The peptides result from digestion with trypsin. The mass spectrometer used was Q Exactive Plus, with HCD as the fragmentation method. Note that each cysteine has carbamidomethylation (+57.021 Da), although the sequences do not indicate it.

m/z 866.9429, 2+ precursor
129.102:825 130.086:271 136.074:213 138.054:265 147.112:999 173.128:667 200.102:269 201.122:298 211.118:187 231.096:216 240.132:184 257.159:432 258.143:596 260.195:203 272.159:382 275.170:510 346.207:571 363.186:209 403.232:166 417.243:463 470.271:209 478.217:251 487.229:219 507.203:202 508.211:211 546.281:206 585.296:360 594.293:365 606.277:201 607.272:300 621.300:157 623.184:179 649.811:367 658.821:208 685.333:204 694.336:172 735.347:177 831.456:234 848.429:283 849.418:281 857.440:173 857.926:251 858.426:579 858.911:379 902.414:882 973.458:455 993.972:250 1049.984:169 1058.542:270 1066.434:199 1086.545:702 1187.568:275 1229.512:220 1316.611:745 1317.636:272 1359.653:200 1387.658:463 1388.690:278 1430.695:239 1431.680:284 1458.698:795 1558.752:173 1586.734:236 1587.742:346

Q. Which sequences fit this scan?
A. ARIEETSN[Deamidated]ALTEAAQK (prob. 95%)

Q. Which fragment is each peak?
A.
147.112 → y1
275.170 → y2
346.207 → y3
417.243 → y4
546.281 → y5
831.456 → y8
470.271 → b4
902.414 → b8
973.458 → b9
487.229 → b9++
1086.545 → b10
1187.568 → b11
594.293 → b11++
1316.611 → b12
658.821 → b12++
1387.658 → b13
694.336 → b13++
1458.698 → b14
1586.734 → b15
129.102 → y1-H2O
130.086 → y1-NH3
257.159 → y2-H2O
258.143 → y2-NH3
211.118 → b2-NH3
478.217 → b9-H2O++
585.296 → b11-H2O++
649.811 → b12-H2O++
685.333 → b13-H2O++
1058.542 → a10
1430.695 → a14
1558.752 → a15
857.926 → precursor-H2O++
858.426 → precursor-NH3++
200.102 → internal AQ
231.096 → internal ET
1587.742 → b15 M+1

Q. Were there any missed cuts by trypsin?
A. 1, located after R2.

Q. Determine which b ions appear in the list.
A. b4, b8, b9, b10, b11, b12, b13, b14 and b15.

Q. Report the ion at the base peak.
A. It is y1 at m/z 147.112: the last residue (K), charge 1+.